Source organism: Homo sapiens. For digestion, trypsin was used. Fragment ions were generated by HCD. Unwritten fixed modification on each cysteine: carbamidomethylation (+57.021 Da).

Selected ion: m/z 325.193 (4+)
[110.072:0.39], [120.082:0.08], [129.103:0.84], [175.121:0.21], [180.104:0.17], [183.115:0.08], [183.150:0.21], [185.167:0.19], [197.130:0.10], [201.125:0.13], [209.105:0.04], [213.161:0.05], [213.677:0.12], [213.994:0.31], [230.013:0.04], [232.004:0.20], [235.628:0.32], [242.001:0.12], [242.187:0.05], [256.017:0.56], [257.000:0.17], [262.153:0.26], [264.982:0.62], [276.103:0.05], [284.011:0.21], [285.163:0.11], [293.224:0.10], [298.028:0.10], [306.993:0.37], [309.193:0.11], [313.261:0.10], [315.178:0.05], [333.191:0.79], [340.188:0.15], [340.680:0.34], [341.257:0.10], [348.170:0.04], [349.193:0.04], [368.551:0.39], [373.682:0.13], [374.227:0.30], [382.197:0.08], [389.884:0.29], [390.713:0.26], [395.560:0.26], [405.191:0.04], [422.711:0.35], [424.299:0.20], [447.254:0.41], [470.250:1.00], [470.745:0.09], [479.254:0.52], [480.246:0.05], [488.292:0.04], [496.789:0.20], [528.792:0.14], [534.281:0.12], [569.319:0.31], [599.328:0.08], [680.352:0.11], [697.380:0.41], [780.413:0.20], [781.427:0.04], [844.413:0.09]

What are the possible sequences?
LKVLM(ox)QVHASR
ID confidence: secure, 99%
Could also be: none in contention

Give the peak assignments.
110.072 → H immonium
175.121 → y1
185.167 → internal VL-CO
209.105 → internal HA
213.161 → internal VL
235.628 → y4++
242.187 → b2
262.153 → y2
276.103 → internal M(ox)Q
285.163 → y5++
309.193 → precursor-CH4SO++++
313.261 → a3
315.178 → y3-H2O
333.191 → y3
340.188 → y6-H2O++
340.680 → y6-NH3++
341.257 → b3
349.193 → y6++
390.713 → y7-CH4SO++
395.560 → y10+++
422.711 → y7++
447.254 → y8-CH4SO++
470.250 → y4
470.745 → y8-NH3++
479.254 → y8++
488.292 → internal KVLM(ox)
496.789 → y9-CH4SO++
528.792 → y9++
569.319 → y5
680.352 → y6-NH3
697.380 → y6
780.413 → y7-CH4SO
844.413 → y7

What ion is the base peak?
For m/z 470.250, the assignment is y4: the last 4 residues (HASR), charge 1+.

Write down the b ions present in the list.
b2 and b3.

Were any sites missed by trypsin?
The peptide has 1, after K2.

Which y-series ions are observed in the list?
y1, y2, y3, y4, y5, y6, y7, y8, y9 and y10.